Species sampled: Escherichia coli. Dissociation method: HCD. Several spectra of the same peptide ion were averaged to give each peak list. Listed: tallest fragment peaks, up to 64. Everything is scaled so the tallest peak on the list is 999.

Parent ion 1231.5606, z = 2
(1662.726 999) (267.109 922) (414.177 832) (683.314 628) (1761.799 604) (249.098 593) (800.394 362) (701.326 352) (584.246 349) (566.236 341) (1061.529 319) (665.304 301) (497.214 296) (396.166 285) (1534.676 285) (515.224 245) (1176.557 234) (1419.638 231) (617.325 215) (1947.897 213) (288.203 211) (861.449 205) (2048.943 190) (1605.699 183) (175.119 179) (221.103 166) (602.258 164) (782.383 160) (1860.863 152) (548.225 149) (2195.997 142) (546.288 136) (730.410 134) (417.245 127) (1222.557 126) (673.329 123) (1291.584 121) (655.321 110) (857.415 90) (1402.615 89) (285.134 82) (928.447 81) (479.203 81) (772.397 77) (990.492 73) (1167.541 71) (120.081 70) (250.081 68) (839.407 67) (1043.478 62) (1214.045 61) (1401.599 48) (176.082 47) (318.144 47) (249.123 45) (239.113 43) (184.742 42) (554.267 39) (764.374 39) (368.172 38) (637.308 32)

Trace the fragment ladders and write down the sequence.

The precursor at m/z 1231.5606 with charge 2+ has a neutral mass of 2461.107 Da.

y ladder (C-terminus first), start = water + proton (19.018):
y1 175.119: +156.101 = R
y2 288.203: +113.084 = L/I
y3 417.245: +129.042 = E
y4 546.288: +129.043 = E
y5 617.325: +71.037 = A
y6 730.410: +113.085 = L/I
y7 861.449: +131.039 = M
y8 990.492: +129.043 = E
y9 1061.529: +71.037 = A
y10 1176.557: +115.028 = D
y11 1291.584: +115.027 = D
y12 1419.638: +128.054 = Q
y13 1534.676: +115.038 = D
y14 1605.699: +71.023 = A
y15 1662.726: +57.027 = G
y16 1761.799: +99.073 = V
y17 1860.863: +99.064 = V
y18 1947.897: +87.034 = S
y19 2048.943: +101.046 = T
y20 2195.997: +147.054 = F
From the final y ion to the whole peptide (MH+): 266.12 = perhaps E + H (order unknown)

We read the b series from the N-terminus, starting from a proton (1.007):
b2 267.109: +266.102 = perhaps E + H (order unknown)
b3 414.177: +147.068 = F
b4 515.224: +101.047 = T
b5 602.258: +87.034 = S
b6 701.326: +99.068 = V
b7 800.394: +99.068 = V
b8 857.415: +57.021 = G
b9 928.447: +71.032 = A
b10 1043.478: +115.031 = D
b? 1401.599: +358.121 = a stretch that the mass alone does not identify

These singly charged ions give only part of the sequence: [gap 266.102]FTSVVGADQDDAEMLAEELR. L stands for leucine or isoleucine, which have the same mass.

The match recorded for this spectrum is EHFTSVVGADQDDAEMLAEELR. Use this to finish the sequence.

EH accounts for the 266.102 gap (calc. 266.102).
The peptide's calculated mass is 2461.107 Da.

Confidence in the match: 99%
Matched peaks: {"175.119": "y1", "288.203": "y2", "417.245": "y3", "546.288": "y4", "617.325": "y5", "730.410": "y6", "861.449": "y7", "990.492": "y8", "1061.529": "y9", "1176.557": "y10", "1291.584": "y11", "1419.638": "y12", "1534.676": "y13", "1605.699": "y14", "1662.726": "y15", "1761.799": "y16", "1860.863": "y17", "1947.897": "y18", "2048.943": "y19", "2195.997": "y20", "267.109": "b2", "414.177": "b3", "515.224": "b4", "602.258": "b5", "701.326": "b6", "800.394": "b7", "857.415": "b8", "928.447": "b9", "1043.478": "b10", "1401.599": "b13", "1402.615": "y12-NH3", "249.098": "b2-H2O", "396.166": "b3-H2O", "497.214": "b4-H2O", "584.246": "b5-H2O", "683.314": "b6-H2O", "782.383": "b7-H2O", "839.407": "b8-H2O", "239.113": "a2", "673.329": "a6", "772.397": "a7", "1222.557": "prec-H2O^2", "249.123": "int. FT", "285.134": "int. HF", "120.081": "immonium F"}